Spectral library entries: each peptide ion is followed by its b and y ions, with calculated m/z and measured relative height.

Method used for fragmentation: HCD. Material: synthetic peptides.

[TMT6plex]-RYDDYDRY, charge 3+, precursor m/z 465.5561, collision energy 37
182.081	11.0% "y1"
193.639	22.0% "b1^2"
275.171	3.0% "b2^2"
332.684	97.0% "b3^2"
338.182	50.0% "y2"
386.271	5.0% "b1"
390.198	100.0% "b4^2"
453.209	82.0% "y3"
471.730	10.0% "b5^2"
529.243	67.0% "b6^2"
549.335	5.0% "b2"
616.273	59.0% "y4"
731.299	38.0% "y5"
779.389	5.0% "b4"
846.326	21.0% "y6"
1009.390	11.0% "y7"
1057.479	5.0% "b6"

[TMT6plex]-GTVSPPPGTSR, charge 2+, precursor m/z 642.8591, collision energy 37
175.119	24.0% "y1"
262.151	4.0% "y2"
287.192	12.0% "b1"
356.193	1.0% "y7^2"
363.199	1.0% "y3"
388.239	28.0% "b2"
420.220	1.0% "y4"
487.308	33.0% "b3"
517.273	8.0% "y5"
574.340	100.0% "b4"
614.326	16.0% "y6"
671.393	5.0% "b5"
711.378	66.0% "y7"
798.410	37.0% "y8"
897.479	18.0% "y9"
922.520	4.0% "b8"
998.527	13.0% "y10"
1023.567	3.0% "b9"
1110.599	10.0% "b10"

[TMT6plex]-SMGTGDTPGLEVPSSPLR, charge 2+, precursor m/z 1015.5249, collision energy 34
175.119	14.0% "y1"
317.202	22.0% "b1"
385.256	8.0% "y3"
448.243	19.0% "b2"
472.288	4.0% "y4"
505.264	10.0% "b3"
606.312	10.0% "b4"
656.373	37.0% "y6"
663.333	6.0% "b5"
755.441	37.0% "y7"
778.360	100.0% "b6"
879.408	30.0% "b7"
884.484	6.0% "y8"
997.568	5.0% "y9"
1033.482	5.0% "b9"
1054.589	6.0% "y10"
1146.566	7.0% "b10"
1151.642	35.0% "y11"
1252.690	60.0% "y12"
1275.609	26.0% "b11"
1367.717	3.0% "y13"
1374.677	18.0% "b12"
1424.738	7.0% "y14"
1525.786	4.0% "y15"
1582.807	7.0% "y16"
1713.848	3.0% "y17"

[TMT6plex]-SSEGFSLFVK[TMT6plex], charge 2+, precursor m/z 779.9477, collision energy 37
317.202	35.0% "b1"
376.276	100.0% "y1"
404.234	20.0% "b2"
475.344	56.0% "y2"
533.277	42.0% "b3"
590.298	34.0% "b4"
622.413	58.0% "y3"
735.497	20.0% "y4"
737.367	47.0% "b5"
822.529	36.0% "y5"
824.399	74.0% "b6"
937.483	64.0% "b7"
969.597	10.0% "y6"
1026.619	29.0% "y7"
1084.551	65.0% "b8"
1155.661	14.0% "y8"
1183.620	30.0% "b9"
1242.693	15.0% "y9"

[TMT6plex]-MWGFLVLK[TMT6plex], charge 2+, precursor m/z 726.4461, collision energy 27
361.211	100.0% "b1"
376.276	66.0% "y1"
489.360	68.0% "y2"
547.290	49.0% "b2"
588.428	43.0% "y3"
604.311	19.0% "b3"
701.512	29.0% "y4"
751.380	35.0% "b4"
848.581	13.0% "y5"
864.464	35.0% "b5"
905.602	43.0% "y6"
963.532	33.0% "b6"
1076.616	20.0% "b7"
1091.682	50.0% "y7"

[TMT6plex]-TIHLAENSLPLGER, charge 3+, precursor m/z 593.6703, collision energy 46
175.119	37.0% "y1"
181.095	1.0% "y3^2"
291.184	52.0% "b3^2"
304.162	2.0% "y2"
331.218	46.0% "b1"
347.726	11.0% "b4^2"
361.183	7.0% "y3"
383.245	7.0% "b5^2"
444.302	100.0% "b2"
447.766	4.0% "b6^2"
474.267	7.0% "y4"
548.303	1.0% "b8^2"
571.320	36.0% "y5"
581.361	54.0% "b3"
604.845	4.0% "b9^2"
684.404	5.0% "y6"
694.445	6.0% "b4"
765.482	2.0% "b5"
771.436	7.0% "y7"
885.479	6.0% "y8"
1014.521	4.0% "y9"
1085.559	4.0% "y10"
1198.643	1.0% "y11"

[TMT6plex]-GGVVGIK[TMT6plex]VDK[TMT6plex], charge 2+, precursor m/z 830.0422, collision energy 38
287.192	10.0% "b1"
344.213	13.0% "b2"
376.276	100.0% "y1"
443.282	44.0% "b3"
491.303	14.0% "y2"
530.860	2.0% "y5^2"
535.360	12.0% "b7^2"
542.350	34.0% "b4"
559.371	13.0% "y6^2"
584.895	6.0% "b8^2"
590.371	16.0% "y3"
599.371	25.0% "b5"
608.905	8.0% "y7^2"
642.408	42.0% "b9^2"
658.439	3.0% "y8^2"
686.950	3.0% "y9^2"
712.456	16.0% "b6"
947.629	15.0% "y4"
1060.713	6.0% "y5"
1069.713	17.0% "b7"
1117.734	23.0% "y6"
1168.782	7.0% "b8"
1216.803	11.0% "y7"
1283.809	34.0% "b9"
1372.893	3.0% "y9"

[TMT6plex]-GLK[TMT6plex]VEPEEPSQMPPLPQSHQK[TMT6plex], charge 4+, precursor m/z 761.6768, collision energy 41
287.192	3.0% "b1"
321.200	7.0% "y3^2"
364.716	6.0% "y4^2"
376.276	32.0% "y1"
379.270	6.0% "b3^2"
400.276	4.0% "b2"
428.746	1.0% "y5^2"
428.805	10.0% "b4^2"
477.272	31.0% "y6^2"
493.326	54.0% "b5^2"
504.334	35.0% "y2"
533.814	2.0% "y7^2"
541.852	7.0% "b6^2"
582.340	2.0% "y8^2"
606.374	38.0% "b7^2"
630.867	21.0% "y9^2"
641.393	16.0% "y3"
670.895	100.0% "b8^2"
719.421	13.0% "b9^2"
728.425	21.0% "y4"
757.534	7.0% "b3"
762.937	22.0% "b10^2"
826.967	27.0% "b11^2"
856.484	3.0% "y5"
892.487	5.0% "b12^2"
953.537	31.0% "y6"
985.645	16.0% "b5"
1066.621	3.0% "y7"
1163.673	4.0% "y8"
1211.740	2.0% "b7"
1260.726	5.0% "y9"
1340.783	5.0% "b8"
1652.926	1.0% "b11"

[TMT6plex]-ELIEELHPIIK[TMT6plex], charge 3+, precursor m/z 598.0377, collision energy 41
350.252	3.0% "y4^2"
359.213	16.0% "b1"
376.276	41.0% "y1"
418.781	1.0% "y5^2"
472.297	27.0% "b2"
489.360	61.0% "y2"
547.308	2.0% "b7^2"
585.381	26.0% "b3"
595.835	1.0% "b8^2"
602.444	22.0% "y3"
699.497	68.0% "y4"
714.424	45.0% "b4"
836.556	1.0% "y5"
843.466	100.0% "b5"
956.550	30.0% "b6"
1093.609	1.0% "b7"

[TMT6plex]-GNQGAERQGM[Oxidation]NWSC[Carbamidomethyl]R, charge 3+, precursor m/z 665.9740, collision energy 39
175.119	100.0% "y1"
287.192	15.9% "b1"
335.150	28.1% "y2"
401.235	29.3% "b2"
422.182	42.7% "y3"
471.751	75.6% "b7^2"
529.293	32.9% "b3"
535.781	18.3% "b8^2"
564.291	17.1% "b9^2"
586.315	57.3% "b4"
608.261	31.7% "y4"
637.809	9.8% "b10^2"
657.352	61.0% "b5"
694.831	26.8% "b11^2"
722.304	41.5% "y5"
734.314	3.7% "y12^2"
786.394	48.8% "b6"
787.870	4.9% "b12^2"
831.386	9.8% "b13^2"
911.402	6.1% "b14^2"
926.361	4.9% "y7"